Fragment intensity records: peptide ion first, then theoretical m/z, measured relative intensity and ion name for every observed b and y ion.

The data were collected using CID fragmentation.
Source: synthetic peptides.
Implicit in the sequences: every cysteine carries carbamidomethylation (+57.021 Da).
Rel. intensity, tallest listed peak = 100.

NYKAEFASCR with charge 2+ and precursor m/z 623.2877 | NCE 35
[278.114,7] <b2+>
[335.150,3] <y2+>
[377.182,1] <b6++>
[406.208,4] <b3+>
[422.182,10] <y3+>
[456.217,1] <b8++>
[477.246,16] <b4+>
[484.735,69] <y8++>
[493.219,16] <y4+>
[536.232,1] <b9++>
[566.266,19] <y9++>
[606.288,18] <b5+>
[640.287,29] <y5+>
[753.357,4] <b6+>
[769.330,44] <y6+>
[824.394,4] <b7+>
[840.367,100] <y7+>
[911.426,2] <b8+>
[968.462,20] <y8+>
[1071.456,1] <b9+>
[1131.525,1] <y9+>

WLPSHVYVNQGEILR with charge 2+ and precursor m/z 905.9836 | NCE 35
[288.203,1] <y2+>
[300.171,1] <b2+>
[397.223,1] <b3+>
[401.287,2] <y3+>
[415.230,1] <y7++>
[442.227,1] <b7++>
[484.255,1] <b4+>
[530.330,1] <y4+>
[546.296,1] <y9++>
[587.351,3] <y5+>
[621.314,2] <b5+>
[641.322,1] <b11++>
[664.359,9] <y11++>
[705.844,1] <b12++>
[707.875,2] <y12++>
[715.410,2] <y6+>
[720.383,8] <b6+>
[756.402,100] <y13++>
[762.386,1] <b13++>
[812.944,5] <y14++>
[829.453,11] <y7+>
[883.446,5] <b7+>
[928.521,7] <y8+>
[982.515,4] <b8+>
[1091.584,30] <y9+>
[1096.557,2] <b9+>
[1190.653,10] <y10+>
[1224.616,2] <b10+>
[1281.637,1] <b11+>
[1327.712,4] <y11+>
[1410.680,1] <b12+>
[1414.744,2] <y12+>
[1511.797,8] <y13+>
[1523.764,1] <b13+>
[1624.881,1] <y14+>
[1636.848,3] <b14+>

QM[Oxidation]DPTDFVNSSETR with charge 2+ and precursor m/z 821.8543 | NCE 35
[276.101,16] <b2+>
[276.167,16] <y2+>
[391.128,6] <b3+>
[405.209,8] <y3+>
[470.230,2] <y8++>
[488.181,2] <b4+>
[492.241,19] <y4+>
[578.267,3] <y10++>
[579.273,28] <y5+>
[589.229,4] <b5+>
[626.794,28] <y11++>
[684.307,6] <y12++>
[693.316,100] <y6+>
[704.256,14] <b6+>
[757.825,3] <y13++>
[792.385,42] <y7+>
[851.324,4] <b7+>
[939.453,67] <y8+>
[950.392,8] <b8+>
[1054.480,20] <y9+>
[1064.435,4] <b9+>
[1151.467,1] <b10+>
[1155.528,4] <y10+>
[1238.499,3] <b11+>
[1252.580,26] <y11+>
[1367.542,16] <b12+>
[1367.607,16] <y12+>
[1468.590,3] <b13+>
[1514.643,2] <y13+>

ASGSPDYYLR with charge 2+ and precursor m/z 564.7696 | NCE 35
[159.076,1] <b2+>
[175.119,1] <y1+>
[216.098,1] <b3+>
[288.203,4] <y2+>
[303.130,25] <b4+>
[365.182,1] <y5++>
[400.183,1] <b5+>
[413.708,28] <y6++>
[451.266,8] <y3+>
[457.224,7] <y7++>
[485.735,8] <y8++>
[515.210,2] <b6+>
[529.251,6] <y9++>
[614.330,5] <y4+>
[678.273,3] <b7+>
[729.357,4] <y5+>
[826.409,100] <y6+>
[841.336,2] <b8+>
[913.441,6] <y7+>
[954.420,3] <b9+>
[970.463,25] <y8+>
[1057.495,1] <y9+>

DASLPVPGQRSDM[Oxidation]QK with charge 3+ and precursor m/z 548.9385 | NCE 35
[187.071,2] <b2+>
[269.121,1] <y4++>
[274.103,4] <b3+>
[275.171,1] <y2+>
[387.187,8] <b4+>
[422.207,1] <y3+>
[483.227,1] <y8++>
[484.240,1] <b5+>
[511.275,1] <b10++>
[537.234,8] <y4+>
[581.288,1] <y10++>
[583.309,1] <b6+>
[612.304,1] <b12++>
[624.266,1] <y5+>
[629.814,100] <y11++>
[680.361,1] <b7+>
[685.822,1] <b13++>
[686.356,8] <y12++>
[729.872,24] <y13++>
[737.383,3] <b8+>
[749.851,1] <b14++>
[765.391,1] <y14++>
[780.367,1] <y6+>
[865.441,1] <b9+>
[908.425,1] <y7+>
[965.447,1] <y8+>
[1161.568,1] <y10+>
[1258.621,1] <y11+>
[1370.637,1] <b13+>